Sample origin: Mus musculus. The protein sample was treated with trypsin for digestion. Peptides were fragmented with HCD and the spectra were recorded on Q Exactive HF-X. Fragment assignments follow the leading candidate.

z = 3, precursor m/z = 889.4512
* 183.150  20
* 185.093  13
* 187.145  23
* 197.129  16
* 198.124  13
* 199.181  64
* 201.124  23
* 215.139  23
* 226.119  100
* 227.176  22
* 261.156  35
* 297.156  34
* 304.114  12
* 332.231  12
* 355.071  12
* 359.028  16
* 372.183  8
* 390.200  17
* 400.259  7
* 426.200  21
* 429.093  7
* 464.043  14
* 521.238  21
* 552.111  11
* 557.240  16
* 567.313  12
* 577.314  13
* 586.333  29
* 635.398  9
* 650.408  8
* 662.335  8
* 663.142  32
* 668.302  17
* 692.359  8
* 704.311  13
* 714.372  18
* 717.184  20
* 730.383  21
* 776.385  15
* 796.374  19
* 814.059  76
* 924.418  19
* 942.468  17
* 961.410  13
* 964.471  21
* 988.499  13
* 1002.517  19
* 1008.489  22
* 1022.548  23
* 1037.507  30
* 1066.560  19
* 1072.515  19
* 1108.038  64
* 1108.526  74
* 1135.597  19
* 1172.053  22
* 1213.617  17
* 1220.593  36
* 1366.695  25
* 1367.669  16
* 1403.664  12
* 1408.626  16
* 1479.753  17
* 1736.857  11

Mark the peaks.
y20^3 (814.059), y18^2 (1108.038), a2 (199.181), y20^2 (1220.593), y2 (261.156), int. PQA (297.156), y8 (1037.507), y11 (1366.695), b2 (227.176), y19^2 (1172.053), int. PQAE (426.200), y4 (521.238), y17^2 (1072.515), y7 (924.418), y6 (796.374), y5 (668.302), y3 (390.200), y12 (1479.753), y15^2 (942.468), int. PQAEM (557.240), int. PQAEMF (704.311), y14 (1736.857), y3-H2O (372.183)

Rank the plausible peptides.
1) LLPQAEMFEQLSNKLQQFMENK (99%)